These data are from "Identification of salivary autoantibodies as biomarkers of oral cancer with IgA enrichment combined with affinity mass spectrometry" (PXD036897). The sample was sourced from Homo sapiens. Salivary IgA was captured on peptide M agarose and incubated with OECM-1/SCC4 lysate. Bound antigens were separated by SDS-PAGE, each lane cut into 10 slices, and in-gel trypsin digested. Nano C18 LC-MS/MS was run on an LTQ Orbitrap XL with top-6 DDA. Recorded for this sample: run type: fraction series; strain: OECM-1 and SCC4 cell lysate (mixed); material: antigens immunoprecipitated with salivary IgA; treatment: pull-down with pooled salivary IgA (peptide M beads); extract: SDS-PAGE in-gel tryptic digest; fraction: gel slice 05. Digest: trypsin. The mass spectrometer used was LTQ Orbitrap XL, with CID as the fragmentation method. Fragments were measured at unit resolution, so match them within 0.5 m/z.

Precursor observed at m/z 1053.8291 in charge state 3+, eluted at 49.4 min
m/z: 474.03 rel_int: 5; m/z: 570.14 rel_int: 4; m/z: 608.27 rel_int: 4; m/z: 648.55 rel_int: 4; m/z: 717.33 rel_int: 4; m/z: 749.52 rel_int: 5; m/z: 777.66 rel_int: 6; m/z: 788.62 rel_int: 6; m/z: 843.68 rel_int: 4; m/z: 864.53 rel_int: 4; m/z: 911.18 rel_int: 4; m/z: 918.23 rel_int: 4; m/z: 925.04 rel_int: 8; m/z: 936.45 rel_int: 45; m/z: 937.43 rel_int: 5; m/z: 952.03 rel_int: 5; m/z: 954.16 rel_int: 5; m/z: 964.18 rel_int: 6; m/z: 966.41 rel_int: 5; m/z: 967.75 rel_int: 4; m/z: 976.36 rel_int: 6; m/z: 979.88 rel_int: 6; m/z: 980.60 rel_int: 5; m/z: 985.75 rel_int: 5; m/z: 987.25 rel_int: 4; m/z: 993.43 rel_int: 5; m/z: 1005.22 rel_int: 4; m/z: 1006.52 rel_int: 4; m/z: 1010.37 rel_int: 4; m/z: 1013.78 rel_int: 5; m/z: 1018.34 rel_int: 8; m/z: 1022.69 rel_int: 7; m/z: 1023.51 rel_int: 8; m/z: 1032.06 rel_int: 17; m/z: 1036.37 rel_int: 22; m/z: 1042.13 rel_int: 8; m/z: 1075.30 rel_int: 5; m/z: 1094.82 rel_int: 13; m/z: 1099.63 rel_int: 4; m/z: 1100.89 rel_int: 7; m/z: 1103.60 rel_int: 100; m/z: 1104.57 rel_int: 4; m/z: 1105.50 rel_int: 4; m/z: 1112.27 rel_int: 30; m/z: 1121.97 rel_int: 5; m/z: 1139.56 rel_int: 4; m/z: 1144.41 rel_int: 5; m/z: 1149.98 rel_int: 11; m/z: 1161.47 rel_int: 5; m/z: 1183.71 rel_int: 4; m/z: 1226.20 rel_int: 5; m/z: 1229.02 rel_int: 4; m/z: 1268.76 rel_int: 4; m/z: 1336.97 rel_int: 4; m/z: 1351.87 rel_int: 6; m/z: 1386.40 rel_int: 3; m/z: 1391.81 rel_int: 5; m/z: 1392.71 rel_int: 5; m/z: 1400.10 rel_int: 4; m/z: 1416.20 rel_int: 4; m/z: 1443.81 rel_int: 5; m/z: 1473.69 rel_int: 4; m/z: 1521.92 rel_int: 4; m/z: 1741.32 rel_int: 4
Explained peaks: 936.45 is y(9), 1391.81 is y(13), 1022.69 is y(19) 2+, 1112.27 is b(21) 2+, 1103.60 is b(21)-H2O 2+, 937.43 is y(9) iso1
Proposed sequence: NFPPSQDASGDLYTTSSQLTLPATQC[Trioxidation]LAGK
Match probability: 30%